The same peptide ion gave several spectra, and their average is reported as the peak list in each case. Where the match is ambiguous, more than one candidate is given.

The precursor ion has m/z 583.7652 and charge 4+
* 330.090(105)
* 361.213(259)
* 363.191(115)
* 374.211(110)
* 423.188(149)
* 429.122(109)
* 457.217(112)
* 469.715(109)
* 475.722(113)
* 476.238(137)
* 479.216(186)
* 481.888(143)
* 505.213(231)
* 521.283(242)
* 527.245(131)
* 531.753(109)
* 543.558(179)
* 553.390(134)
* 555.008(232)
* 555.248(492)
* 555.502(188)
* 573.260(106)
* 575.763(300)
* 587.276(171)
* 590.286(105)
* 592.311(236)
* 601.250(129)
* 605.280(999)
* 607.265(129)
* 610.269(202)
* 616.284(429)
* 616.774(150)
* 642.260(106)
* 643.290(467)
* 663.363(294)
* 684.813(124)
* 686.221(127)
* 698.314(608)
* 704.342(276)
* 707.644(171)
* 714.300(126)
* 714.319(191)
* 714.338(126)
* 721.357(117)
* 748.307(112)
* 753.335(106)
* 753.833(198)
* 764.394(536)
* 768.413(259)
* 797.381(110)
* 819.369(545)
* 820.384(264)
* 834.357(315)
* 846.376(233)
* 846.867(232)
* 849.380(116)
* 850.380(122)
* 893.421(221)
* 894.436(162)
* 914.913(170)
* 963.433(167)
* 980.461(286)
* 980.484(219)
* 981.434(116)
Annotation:
y(3)+	361.21
y(8)-H2O++	469.72
y(4)+	476.24
b(13)+++	505.21
b(14)+++	543.56
y(5)-H2O+	587.28
y(5)+	605.28
y(11)-H2O++	607.27
y(15)+++	610.27
y(11)++	616.28
y(12)++	684.81
y(6)+	704.34
b(13)-H2O++	748.31
y(13)++	753.34
y(7)+	819.37
y(7)+ isotope	820.38
y(14)++	846.38
y(14)++ isotope	846.87
y(15)++	914.91
y(16)++	963.43
Shortlist:
1) DPGHPHWHHGAFHDVEDSVR	very strong
Monoisotopic mass: 2331.0318 Da | Matched intensity: 37%

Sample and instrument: Organism(s): Zea mays. Ions fragmented via CID.